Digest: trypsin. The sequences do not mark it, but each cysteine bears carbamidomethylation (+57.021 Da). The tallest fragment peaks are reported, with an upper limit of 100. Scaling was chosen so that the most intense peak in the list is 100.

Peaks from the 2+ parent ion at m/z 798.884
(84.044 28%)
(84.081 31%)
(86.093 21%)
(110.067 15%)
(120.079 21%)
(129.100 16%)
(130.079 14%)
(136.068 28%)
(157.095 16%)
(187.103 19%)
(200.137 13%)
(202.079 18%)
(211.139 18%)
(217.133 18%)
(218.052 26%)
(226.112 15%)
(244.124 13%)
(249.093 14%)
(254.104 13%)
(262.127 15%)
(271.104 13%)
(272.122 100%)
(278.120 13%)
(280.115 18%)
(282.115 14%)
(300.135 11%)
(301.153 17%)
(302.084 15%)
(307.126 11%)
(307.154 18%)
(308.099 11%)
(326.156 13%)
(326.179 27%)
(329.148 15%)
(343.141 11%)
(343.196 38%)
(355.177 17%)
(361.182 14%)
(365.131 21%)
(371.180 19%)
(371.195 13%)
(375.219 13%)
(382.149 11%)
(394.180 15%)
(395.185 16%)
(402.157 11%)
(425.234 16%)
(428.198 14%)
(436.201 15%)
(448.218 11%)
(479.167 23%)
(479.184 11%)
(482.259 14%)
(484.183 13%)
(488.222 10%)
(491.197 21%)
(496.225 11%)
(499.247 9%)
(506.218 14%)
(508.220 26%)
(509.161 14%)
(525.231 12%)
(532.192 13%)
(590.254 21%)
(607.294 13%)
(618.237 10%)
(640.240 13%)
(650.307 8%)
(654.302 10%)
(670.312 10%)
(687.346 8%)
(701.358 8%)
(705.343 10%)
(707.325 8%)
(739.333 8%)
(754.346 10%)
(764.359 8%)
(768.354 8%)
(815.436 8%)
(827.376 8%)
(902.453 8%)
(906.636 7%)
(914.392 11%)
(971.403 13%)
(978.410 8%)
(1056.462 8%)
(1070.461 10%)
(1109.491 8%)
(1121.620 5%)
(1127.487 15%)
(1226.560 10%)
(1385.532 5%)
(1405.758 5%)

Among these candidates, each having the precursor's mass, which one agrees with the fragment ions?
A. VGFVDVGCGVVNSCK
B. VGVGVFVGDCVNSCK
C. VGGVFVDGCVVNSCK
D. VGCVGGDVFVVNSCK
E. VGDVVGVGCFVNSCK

Candidate E: VGDVVGVGCFVNSCK. Matched b and y ions by option: 4 for A, 4 for B, 4 for C, 4 for D and 12 for E.

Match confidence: 99%
What each peak is: 84.081 immonium K-NH3 | 120.079 immonium F | 129.100 a2 | 157.095 b2 | 244.124 a3 | 272.122 b3 | 343.196 a4 | 371.195 b4 | 394.180 y3 | 448.218 int FVNS | 491.197 y4-NH3 | 508.220 y4 | 590.254 y5-NH3 | 607.294 y5 | 754.346 y6 | 914.392 y7 | 971.403 y8 | 1070.461 y9 | 1109.491 y10-H2O | 1127.487 y10 | 1226.560 y11